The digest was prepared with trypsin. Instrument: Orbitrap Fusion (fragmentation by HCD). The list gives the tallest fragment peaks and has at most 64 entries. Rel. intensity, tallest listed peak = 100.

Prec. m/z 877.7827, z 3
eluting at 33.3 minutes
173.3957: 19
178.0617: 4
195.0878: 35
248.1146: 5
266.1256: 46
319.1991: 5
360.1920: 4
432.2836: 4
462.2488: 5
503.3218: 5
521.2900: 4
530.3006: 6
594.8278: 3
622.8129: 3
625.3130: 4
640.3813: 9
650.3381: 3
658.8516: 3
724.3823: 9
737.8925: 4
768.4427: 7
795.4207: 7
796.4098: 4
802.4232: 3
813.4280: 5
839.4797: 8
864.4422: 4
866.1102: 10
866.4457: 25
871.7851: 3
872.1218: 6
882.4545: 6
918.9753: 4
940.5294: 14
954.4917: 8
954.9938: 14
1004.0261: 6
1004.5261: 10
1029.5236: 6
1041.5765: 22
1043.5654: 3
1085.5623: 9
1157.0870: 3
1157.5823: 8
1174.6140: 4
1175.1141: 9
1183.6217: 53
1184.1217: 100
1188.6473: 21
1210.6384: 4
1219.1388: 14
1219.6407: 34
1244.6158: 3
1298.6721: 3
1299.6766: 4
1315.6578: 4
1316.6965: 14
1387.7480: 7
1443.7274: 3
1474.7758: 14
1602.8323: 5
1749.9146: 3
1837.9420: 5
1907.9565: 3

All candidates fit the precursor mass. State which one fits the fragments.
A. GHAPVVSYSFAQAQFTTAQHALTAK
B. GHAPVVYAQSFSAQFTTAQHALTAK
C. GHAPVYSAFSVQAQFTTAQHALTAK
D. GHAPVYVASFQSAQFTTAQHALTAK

GHAPVYVASFQSAQFTTAQHALTAK, listed as D. Matched b and y ion counts: 25 for A, 33 for B, 27 for C and 39 for D.

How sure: confident
Ions assigned: {"y3": 319.20, "y4": 432.28, "y5": 503.32, "y6": 640.38, "y7": 768.44, "y8": 839.48, "y9": 940.53, "y10": 1041.58, "y10 2+": 521.29, "y11": 1188.65, "y11 2+": 594.83, "y12": 1316.70, "y12 2+": 658.85, "y13": 1387.75, "y14": 1474.78, "y14 2+": 737.89, "y15": 1602.83, "y16": 1749.91, "y17 2+": 918.98, "y18": 1907.96, "y18 2+": 954.49, "y19 2+": 1004.03, "y20 2+": 1085.56, "y22 2+": 1183.62, "y23 2+": 1219.14, "b2": 195.09, "b3": 266.13, "b5": 462.25, "b6": 625.31, "b7": 724.38, "b8": 795.42, "b9": 882.45, "b10": 1029.52, "b11": 1157.58, "b12": 1244.62, "b12 2+": 622.81, "b13": 1315.66, "b14": 1443.73, "b22 2+": 1157.09, "y12-NH3": 1299.68, "y12-NH3 2+": 650.34, "y16-H2O 2+": 866.45, "y22-H2O 2+": 1174.61, "y22-NH3 2+": 1175.11, "y23-NH3 2+": 1210.64, "b3-H2O": 248.11, "b9-H2O": 864.44, "prec-H2O 3+": 871.79, "prec-NH3 3+": 872.12, "internal-PVY": 360.19, "internal-PVYVA": 530.30, "y18 2+ isotope": 954.99, "y19 2+ isotope": 1004.53, "y22 2+ isotope": 1184.12, "y23 2+ isotope": 1219.64}